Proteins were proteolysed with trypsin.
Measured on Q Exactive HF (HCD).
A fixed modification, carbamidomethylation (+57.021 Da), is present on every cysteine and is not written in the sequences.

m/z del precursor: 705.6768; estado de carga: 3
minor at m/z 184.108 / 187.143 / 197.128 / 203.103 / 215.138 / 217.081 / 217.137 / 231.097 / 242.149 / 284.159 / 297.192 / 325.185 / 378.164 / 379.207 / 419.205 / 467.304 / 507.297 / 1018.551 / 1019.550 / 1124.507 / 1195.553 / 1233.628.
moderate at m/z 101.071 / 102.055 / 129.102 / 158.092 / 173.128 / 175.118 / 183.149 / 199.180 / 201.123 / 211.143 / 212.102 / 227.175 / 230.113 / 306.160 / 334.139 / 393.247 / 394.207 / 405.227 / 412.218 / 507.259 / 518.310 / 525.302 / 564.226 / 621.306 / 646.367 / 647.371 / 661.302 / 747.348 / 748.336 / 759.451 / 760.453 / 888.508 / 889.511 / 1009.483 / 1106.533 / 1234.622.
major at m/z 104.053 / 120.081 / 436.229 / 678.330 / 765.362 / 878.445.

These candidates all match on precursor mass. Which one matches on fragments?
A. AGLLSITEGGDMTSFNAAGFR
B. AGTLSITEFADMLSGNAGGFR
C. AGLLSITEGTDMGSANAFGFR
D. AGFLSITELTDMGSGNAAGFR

Answer: B
Matched b and y ions: 3 for A, 12 for B, 3 for C and 2 for D.

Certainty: 0.99
Peak identities: 101.07 a2, 102.06 E immonium, 104.05 M immonium, 120.08 F immonium, 158.09 y1-NH3, 173.13 int(LS-CO), 175.12 y1, 187.14 int(TL-CO), 197.13 int(TL-H2O), 201.12 int(LS), 203.10 int(TE-CO), 212.10 b3-H2O, 215.14 int(TL), 230.11 b3, 231.10 int(TE), 325.19 b4-H2O, 334.14 int(FAD), 378.16 int(TEF), 379.21 y3, 412.22 b5-H2O, 419.21 y4-NH3, 436.23 y4, 525.30 b6-H2O, 621.31 y6, 661.30 y7-NH3, 678.33 y7, 747.35 y8-H2O, 748.34 y8-NH3, 765.36 y8, 878.45 y9, 1009.48 y10, 1106.53 b11, 1124.51 y11, 1195.55 y12